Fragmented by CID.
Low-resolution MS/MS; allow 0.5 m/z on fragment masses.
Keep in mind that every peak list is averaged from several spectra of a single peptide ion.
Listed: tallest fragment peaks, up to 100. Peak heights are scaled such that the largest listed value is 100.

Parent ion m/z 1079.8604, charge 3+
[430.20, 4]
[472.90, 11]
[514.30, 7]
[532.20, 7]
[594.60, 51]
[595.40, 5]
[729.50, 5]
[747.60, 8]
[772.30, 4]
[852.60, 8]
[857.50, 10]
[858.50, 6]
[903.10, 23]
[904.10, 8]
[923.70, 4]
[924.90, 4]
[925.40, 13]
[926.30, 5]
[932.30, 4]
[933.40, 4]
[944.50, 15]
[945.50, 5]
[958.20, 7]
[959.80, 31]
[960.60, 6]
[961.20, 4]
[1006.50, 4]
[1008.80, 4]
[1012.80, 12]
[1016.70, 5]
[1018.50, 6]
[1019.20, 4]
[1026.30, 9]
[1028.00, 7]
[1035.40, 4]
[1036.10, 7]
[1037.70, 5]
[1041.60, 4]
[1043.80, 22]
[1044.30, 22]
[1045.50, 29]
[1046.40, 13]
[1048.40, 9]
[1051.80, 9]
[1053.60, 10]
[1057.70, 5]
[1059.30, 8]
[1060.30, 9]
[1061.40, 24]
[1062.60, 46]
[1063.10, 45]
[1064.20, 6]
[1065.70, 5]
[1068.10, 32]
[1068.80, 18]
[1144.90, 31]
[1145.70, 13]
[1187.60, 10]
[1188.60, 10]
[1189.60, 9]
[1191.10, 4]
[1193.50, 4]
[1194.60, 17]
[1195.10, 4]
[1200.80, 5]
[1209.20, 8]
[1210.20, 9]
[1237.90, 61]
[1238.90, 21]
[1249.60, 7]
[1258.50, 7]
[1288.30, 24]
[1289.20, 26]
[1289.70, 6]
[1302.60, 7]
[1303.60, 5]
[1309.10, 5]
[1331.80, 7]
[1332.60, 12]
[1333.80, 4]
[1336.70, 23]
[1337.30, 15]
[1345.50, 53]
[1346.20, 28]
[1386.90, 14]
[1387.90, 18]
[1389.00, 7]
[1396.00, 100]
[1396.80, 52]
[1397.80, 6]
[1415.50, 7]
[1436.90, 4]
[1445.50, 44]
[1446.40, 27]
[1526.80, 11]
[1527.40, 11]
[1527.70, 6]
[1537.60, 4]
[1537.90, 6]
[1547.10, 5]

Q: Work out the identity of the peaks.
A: y7 857.50, y8 944.50, y8(2+) 472.90, y10 1187.60, y10(2+) 594.60, y14(2+) 852.60, y15(2+) 903.10, y16(2+) 959.80, y20(2+) 1144.90, y21(2+) 1209.20, y22(2+) 1237.90, y23(2+) 1288.30, y24(2+) 1345.50, y25(2+) 1396.00, y26(2+) 1445.50, b19(2+) 1026.30, b22(2+) 1191.10, y25-H2O(2+) 1386.90, b4-H2O 430.20, b10-H2O or b20-H2O(2+) 1045.50, y27(2+) or y13-NH3 1526.80, y7 13C 858.50, y8 13C 945.50

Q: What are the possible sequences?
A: QGYVTNTGEISGIITC(cam)LQDGWSPRPSC(cam)IK
P(correct): 99%